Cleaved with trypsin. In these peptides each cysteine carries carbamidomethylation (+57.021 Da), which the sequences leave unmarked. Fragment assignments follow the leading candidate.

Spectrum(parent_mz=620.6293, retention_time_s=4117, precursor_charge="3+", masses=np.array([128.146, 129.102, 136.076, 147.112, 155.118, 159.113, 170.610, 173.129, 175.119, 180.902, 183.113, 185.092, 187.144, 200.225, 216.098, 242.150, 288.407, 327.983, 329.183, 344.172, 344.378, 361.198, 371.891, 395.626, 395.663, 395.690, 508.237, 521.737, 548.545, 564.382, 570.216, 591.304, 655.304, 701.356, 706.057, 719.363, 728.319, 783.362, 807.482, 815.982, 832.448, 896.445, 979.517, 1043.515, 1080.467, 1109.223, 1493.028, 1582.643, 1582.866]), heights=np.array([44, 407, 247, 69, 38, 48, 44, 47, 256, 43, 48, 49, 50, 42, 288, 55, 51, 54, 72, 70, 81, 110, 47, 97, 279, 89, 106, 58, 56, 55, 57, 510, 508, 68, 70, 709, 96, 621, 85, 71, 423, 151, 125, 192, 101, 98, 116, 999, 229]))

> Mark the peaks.
y1 175.119
y2 361.198
y3 508.237
y4 655.304
y5 783.362
y6 896.445
y7 1043.515
b2 216.098
b3 329.183
y2-NH3 344.172
y4-CH4SO 591.304
y5-CH4SO 719.363
y6-CH4SO 832.448
y7-CH4SO 979.517
b7-H2O 728.319

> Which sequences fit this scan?
TNLTDNSAFLQFM(ox)WR (prob. 99%)

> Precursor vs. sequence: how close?
The theoretical m/z is 620.6297, which gives an error of -0.6 ppm.